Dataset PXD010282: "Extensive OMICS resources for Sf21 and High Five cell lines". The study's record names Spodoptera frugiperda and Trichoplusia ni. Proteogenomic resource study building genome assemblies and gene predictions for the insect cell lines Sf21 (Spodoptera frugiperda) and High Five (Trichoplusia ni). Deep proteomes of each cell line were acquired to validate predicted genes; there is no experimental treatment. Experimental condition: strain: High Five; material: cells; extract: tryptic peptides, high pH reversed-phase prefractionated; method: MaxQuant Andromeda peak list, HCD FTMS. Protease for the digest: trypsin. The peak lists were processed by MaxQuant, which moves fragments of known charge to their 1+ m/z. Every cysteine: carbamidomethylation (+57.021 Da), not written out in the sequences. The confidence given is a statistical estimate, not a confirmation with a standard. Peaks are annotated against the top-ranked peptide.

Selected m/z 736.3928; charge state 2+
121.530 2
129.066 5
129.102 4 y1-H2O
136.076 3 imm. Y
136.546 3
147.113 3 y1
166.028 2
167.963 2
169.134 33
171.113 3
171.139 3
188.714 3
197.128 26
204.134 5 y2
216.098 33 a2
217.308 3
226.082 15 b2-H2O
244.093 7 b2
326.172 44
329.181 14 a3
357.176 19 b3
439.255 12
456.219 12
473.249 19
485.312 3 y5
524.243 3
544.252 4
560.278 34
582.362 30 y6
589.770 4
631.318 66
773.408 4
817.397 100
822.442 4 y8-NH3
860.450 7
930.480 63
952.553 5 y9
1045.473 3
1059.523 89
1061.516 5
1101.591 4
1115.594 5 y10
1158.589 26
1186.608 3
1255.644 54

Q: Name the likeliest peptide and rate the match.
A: [+42.0106]-SNIYIQEPPALGK
Conf.: confident, 99%
Other possibilities: none found

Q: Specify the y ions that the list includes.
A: y1, y2, y5, y6, y9 and y10.

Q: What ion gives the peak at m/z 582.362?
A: m/z 582.362 is labelled y6, which refers to the last 6 residues (PPALGK), charge 1+.

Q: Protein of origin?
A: Spliceosome-associated protein CWC27 homolog (LOC118280016, A0A9R0E3I4, Spodoptera frugiperda), residues 2 to 14 (other genes whose proteins hold it: 2).